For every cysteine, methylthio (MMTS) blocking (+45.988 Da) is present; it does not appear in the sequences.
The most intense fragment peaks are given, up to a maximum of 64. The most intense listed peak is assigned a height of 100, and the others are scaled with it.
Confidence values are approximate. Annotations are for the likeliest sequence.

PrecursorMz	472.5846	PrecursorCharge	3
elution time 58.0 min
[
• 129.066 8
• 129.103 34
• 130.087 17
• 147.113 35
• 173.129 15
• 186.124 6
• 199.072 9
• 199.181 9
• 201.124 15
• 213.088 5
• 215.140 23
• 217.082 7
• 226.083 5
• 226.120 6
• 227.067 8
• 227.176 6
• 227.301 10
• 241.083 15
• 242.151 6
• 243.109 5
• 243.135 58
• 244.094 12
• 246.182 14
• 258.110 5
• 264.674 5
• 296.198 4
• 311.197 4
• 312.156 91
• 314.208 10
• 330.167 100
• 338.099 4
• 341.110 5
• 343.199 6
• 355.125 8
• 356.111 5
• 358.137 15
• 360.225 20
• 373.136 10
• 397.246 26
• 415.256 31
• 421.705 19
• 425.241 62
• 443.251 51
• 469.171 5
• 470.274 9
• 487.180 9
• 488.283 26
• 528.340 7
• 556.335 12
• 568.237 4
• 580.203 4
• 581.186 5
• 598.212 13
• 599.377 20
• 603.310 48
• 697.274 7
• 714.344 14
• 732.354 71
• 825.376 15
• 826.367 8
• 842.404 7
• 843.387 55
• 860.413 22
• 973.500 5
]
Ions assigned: 147.11 [y1 +K], 246.18 [y2 +V], 360.23 [y3 +N], 488.28 [y4 +Q], 603.31 [y5 +D], 732.35 [y6 +E], 860.41 [y7 +Q], 973.50 [y8 +I], 243.14 [b2 +IE], 330.17 [b3 +S], 443.25 [b4 +L], 556.34 [b5 +I], 129.10 [y1-H2O], 130.09 [y1-NH3], 343.20 [y3-NH3], 470.27 [y4-H2O], 714.34 [y6-H2O], 842.40 [y7-H2O], 843.39 [y7-NH3], 421.71 [y7-H2O²⁺], 312.16 [b3-H2O], 425.24 [b4-H2O], 215.14 [a2], 415.26 [a4], 528.34 [a5], 173.13 [int SL-CO], 199.07 [int ES-H2O], 199.18 [int LI-CO], 201.12 [int SL], 217.08 [int ES], 227.18 [int LI], 242.15 [int IQ], 243.11 [int QN], 244.09 [int DQ], 258.11 [int QE], 296.20 [int SLI-H2O], 314.21 [int SLI], 355.13 [int QED-H2O], 358.14 [int DQN], 373.14 [int QED], 487.18 [int EDQN]
Call: IESLIQEDQNVK
Confidence in the match: firm
PTMs: none | Chemical formula: C60H102N16O23 | Mass error: +1.1 ppm | Matched intensity: 83% | Precursor neutral mass: 1414.732 Da | Residues the ladder does not order: I1-E2

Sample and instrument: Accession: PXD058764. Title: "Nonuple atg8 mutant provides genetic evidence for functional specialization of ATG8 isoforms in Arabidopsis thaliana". The sample was prepared from Arabidopsis thaliana. Recorded for this sample: strain: Col-0; material: seedlings, 7-day-old; extract: streptavidin pull-down of biotinylated proteins, on-bead trypsin digest. enzyme=trypsin. Instrument: Orbitrap Exploris 480 (fragmentation by HCD).